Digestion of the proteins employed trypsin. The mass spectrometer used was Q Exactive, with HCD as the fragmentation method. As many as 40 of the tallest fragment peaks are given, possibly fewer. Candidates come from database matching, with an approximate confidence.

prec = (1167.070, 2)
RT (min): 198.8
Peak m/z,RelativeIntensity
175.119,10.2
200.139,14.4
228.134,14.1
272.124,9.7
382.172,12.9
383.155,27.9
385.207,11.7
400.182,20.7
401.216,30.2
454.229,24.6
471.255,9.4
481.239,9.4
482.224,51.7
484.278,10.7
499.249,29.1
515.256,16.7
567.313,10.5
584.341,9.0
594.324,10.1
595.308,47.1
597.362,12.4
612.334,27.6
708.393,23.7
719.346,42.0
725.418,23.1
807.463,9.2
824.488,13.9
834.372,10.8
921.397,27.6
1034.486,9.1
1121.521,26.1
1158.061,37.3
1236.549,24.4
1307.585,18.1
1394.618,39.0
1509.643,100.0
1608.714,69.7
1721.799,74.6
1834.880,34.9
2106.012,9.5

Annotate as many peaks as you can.
175.119  y1 +R
401.216  y3 +PE
515.256  y4 +N
719.346  y6 +GF
834.372  y7 +D
921.397  y8 +S
1034.486  y9 +L
1121.521  y10 +S
1236.549  y11 +D
1307.585  y12 +A
1394.618  y13 +S
1509.643  y14 +D
1608.714  y15 +V
1721.799  y16 +L
1834.880  y17 +I
2106.012  y20 +GDV
228.134  b2 +QV
400.182  b4 +GD
499.249  b5 +V
612.334  b6 +I
725.418  b7 +L
824.488  b8 +V
382.172  b4-H2O
383.155  b4-NH3
481.239  b5-H2O
482.224  b5-NH3
594.324  b6-H2O
595.308  b6-NH3
708.393  b7-NH3
807.463  b8-NH3
200.139  a2
471.255  a5
584.341  a6
1158.061  parent-H2O²⁺
272.124  int. VGD
385.207  int. GDVI

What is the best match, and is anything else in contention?
QVGDVILVDSADSLSDGFNPER
Posterior probability: 0.99
Other possibilities: -

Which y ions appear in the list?
y1, y3, y4, y6, y7, y8, y9, y10, y11, y12, y13, y14, y15, y16, y17 and y20.